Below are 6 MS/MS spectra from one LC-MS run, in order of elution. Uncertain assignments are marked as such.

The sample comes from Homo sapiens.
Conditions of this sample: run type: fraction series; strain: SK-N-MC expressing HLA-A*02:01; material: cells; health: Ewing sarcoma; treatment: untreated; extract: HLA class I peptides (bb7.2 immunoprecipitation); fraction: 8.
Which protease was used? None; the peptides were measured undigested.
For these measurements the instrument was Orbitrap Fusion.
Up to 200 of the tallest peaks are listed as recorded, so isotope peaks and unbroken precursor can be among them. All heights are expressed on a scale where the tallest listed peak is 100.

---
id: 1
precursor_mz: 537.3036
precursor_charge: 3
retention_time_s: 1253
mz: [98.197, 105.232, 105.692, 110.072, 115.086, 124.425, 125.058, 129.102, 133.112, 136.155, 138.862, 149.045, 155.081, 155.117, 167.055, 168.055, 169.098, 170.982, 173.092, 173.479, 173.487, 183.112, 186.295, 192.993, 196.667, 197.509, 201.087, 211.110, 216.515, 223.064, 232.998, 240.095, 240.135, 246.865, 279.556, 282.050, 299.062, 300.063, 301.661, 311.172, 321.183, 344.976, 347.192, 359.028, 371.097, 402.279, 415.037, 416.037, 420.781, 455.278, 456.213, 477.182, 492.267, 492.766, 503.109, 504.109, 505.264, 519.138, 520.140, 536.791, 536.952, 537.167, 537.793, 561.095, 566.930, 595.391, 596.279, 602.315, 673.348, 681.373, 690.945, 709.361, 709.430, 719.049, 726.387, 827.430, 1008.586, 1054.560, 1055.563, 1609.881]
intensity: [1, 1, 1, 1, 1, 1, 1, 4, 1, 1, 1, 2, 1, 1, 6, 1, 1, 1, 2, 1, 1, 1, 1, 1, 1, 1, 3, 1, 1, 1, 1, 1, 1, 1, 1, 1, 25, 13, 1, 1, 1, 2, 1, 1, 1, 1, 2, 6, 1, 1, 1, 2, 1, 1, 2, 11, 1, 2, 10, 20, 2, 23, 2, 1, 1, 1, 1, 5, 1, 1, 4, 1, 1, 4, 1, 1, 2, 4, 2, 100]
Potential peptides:
#1 AEVKKPAAAAAPGTAEK - 60%
Fragment assignments:
y1-H2O: 129.102
a2: 173.092
b2: 201.087
y6²⁺: 301.661
y3: 347.192
y5: 505.264
y6: 602.315
y7: 673.348
y8-H2O: 726.387
b11: 1008.586
y12: 1054.560
y12 iso1: 1055.563
precursor: 1609.881

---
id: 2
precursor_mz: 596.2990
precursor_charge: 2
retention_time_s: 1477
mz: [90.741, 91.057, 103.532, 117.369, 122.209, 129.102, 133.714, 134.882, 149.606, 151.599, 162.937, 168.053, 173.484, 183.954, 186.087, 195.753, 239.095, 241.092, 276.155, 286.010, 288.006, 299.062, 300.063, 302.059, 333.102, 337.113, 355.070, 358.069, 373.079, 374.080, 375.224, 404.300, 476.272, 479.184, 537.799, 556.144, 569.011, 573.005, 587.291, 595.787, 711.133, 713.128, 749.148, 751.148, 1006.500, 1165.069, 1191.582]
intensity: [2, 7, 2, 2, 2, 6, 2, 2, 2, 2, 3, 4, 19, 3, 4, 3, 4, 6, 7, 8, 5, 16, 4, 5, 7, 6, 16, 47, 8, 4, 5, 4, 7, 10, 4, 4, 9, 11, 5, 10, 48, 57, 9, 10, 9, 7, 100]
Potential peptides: unidentified

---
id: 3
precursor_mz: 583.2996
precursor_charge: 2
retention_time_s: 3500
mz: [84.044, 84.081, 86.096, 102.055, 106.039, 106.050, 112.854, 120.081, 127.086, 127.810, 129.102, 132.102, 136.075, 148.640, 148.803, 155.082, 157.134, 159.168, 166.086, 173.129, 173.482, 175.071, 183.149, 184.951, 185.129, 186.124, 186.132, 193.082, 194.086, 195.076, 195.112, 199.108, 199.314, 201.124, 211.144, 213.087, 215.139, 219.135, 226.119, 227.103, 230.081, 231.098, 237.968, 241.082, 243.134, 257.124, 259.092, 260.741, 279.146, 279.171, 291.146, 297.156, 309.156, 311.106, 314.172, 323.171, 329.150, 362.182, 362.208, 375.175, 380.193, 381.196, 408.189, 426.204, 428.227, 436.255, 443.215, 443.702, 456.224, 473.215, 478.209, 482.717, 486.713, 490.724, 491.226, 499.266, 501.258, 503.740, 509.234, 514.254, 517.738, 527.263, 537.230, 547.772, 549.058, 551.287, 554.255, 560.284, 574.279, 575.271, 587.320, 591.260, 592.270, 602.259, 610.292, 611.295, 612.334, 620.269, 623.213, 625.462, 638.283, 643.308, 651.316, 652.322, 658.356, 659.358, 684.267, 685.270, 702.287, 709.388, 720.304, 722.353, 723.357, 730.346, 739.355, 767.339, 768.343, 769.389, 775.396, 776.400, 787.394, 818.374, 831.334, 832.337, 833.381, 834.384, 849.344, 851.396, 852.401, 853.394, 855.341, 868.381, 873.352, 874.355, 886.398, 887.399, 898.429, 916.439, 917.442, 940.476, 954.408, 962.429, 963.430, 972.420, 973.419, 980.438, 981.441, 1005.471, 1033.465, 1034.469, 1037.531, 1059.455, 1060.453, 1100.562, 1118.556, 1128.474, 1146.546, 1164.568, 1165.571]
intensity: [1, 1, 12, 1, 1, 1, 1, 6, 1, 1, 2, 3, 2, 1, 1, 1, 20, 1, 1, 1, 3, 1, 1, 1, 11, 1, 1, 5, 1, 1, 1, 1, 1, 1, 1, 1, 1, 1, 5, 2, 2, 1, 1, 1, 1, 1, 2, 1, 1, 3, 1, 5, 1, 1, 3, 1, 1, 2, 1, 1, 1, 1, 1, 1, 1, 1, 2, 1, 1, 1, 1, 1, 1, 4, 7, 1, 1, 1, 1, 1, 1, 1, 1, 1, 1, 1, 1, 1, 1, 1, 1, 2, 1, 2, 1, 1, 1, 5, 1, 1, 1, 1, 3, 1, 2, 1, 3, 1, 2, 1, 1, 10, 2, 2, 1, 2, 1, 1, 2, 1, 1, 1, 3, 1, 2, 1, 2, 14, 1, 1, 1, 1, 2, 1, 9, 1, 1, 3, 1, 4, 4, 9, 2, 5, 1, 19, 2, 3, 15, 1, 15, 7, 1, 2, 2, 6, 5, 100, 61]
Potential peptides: unidentified

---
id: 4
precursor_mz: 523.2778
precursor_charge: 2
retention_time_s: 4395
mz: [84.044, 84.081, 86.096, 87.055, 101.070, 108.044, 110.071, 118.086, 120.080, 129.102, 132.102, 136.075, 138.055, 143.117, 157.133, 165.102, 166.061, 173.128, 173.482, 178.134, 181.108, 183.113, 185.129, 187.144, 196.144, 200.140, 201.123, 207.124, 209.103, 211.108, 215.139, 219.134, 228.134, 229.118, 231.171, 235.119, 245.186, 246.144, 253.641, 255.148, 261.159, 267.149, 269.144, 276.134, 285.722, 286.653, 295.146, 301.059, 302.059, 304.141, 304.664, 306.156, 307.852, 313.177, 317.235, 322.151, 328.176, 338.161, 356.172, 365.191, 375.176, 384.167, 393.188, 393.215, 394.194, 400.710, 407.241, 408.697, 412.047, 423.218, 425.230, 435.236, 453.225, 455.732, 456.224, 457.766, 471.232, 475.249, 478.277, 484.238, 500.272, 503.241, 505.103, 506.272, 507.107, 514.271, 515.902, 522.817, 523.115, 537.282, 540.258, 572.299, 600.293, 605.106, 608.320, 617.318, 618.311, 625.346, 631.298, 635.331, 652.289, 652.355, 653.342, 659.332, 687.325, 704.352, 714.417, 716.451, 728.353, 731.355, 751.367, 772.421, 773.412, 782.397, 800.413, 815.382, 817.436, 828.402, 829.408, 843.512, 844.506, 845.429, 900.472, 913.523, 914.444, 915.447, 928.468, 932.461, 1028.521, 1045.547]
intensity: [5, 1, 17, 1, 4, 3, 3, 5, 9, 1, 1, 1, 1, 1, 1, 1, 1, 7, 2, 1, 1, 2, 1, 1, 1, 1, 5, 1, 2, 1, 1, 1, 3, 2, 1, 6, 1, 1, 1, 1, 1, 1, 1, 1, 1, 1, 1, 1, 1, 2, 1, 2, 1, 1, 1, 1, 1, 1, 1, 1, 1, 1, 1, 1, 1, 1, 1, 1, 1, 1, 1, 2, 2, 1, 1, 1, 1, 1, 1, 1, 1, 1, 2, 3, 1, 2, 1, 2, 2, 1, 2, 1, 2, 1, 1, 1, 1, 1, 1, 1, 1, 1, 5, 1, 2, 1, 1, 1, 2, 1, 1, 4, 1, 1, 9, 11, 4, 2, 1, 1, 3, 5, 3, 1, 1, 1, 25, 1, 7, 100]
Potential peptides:
#1 ISPHAFFQV - 98%
Fragment assignments:
imm. Q-NH3: 84.044
imm. L/I: 86.096
imm. Q: 101.070
imm. H: 110.071
y1: 118.086
imm. F: 120.080
a2: 173.128
b2-H2O: 183.113
b2: 201.123
y2-H2O: 228.134
y2-NH3: 229.118
y2: 246.144
b5²⁺: 253.641
int SPH-H2O: 304.141
int PHA: 306.156
int SPH: 322.151
int HAF: 356.172
int SPHA: 393.188
y3: 393.215
int SPHA iso1: 394.194
b7²⁺: 400.710
a4: 407.241
y7²⁺: 423.218
b4: 435.236
int PHAF: 453.225
b8-H2O²⁺: 455.732
b8-NH3²⁺: 456.224
a5: 478.277
int HAFF: 503.241
b5: 506.272
precursor-H2O²⁺: 514.271
int PHAFF: 600.293
a6: 625.346
b6-H2O: 635.331
b6: 653.342
int PHAFFQ: 728.353
y6-NH3: 731.355
b7-H2O: 782.397
b7: 800.413
y7-NH3: 828.402
y7-NH3 iso1: 829.408
y7: 845.429
a8: 900.472
y8-H2O: 914.444
y8-H2O iso1: 915.447
b8: 928.468
y8: 932.461
precursor: 1045.547

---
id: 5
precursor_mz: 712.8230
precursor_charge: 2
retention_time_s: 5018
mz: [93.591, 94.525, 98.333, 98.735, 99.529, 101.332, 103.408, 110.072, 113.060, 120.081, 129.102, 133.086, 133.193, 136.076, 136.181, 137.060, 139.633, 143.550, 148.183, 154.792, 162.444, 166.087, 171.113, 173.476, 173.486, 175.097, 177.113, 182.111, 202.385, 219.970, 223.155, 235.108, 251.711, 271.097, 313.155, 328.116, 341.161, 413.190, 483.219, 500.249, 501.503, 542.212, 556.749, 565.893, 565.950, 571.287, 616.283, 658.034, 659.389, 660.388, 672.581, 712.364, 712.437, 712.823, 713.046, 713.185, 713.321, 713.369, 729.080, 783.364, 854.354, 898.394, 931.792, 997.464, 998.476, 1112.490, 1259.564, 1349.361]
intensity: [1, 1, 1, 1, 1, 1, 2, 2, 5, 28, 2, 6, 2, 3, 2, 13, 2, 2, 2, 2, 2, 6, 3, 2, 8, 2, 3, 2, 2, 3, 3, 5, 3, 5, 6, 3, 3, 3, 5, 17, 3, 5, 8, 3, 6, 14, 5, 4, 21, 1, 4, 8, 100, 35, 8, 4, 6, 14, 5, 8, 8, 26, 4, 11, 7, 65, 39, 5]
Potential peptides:
#1 RDLDAPDDVDFF - 98%
Fragment assignments:
imm. F: 120.081
y1: 166.087
y2: 313.155
int PDD: 328.116
b4-NH3: 483.219
b4: 500.249
int PDDVD: 542.212
b10²⁺: 556.749
b5: 571.287
precursor²⁺: 712.823
precursor²⁺ iso1: 713.321
b7: 783.364
y7: 854.354
b8: 898.394
b9: 997.464
b9 iso1: 998.476
b10: 1112.490
b11: 1259.564

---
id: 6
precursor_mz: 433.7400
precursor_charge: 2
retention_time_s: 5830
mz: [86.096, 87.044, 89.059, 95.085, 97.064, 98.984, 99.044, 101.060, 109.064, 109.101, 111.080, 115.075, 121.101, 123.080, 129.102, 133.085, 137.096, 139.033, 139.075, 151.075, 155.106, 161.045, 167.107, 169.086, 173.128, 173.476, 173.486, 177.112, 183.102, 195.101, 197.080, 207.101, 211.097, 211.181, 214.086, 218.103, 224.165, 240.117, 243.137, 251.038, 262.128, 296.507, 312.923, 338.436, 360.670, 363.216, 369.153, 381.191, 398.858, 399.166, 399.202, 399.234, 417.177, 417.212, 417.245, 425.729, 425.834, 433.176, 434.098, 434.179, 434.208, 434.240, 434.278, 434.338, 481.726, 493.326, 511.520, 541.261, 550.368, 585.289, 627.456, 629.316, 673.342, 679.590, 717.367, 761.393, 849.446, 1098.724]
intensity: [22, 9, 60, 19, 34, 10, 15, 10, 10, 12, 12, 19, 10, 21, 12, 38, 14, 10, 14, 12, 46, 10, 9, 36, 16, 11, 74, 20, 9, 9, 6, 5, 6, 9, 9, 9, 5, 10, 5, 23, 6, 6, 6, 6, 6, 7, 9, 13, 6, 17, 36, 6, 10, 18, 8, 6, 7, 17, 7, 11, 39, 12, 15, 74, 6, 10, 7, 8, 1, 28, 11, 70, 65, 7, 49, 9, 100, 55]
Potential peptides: unassigned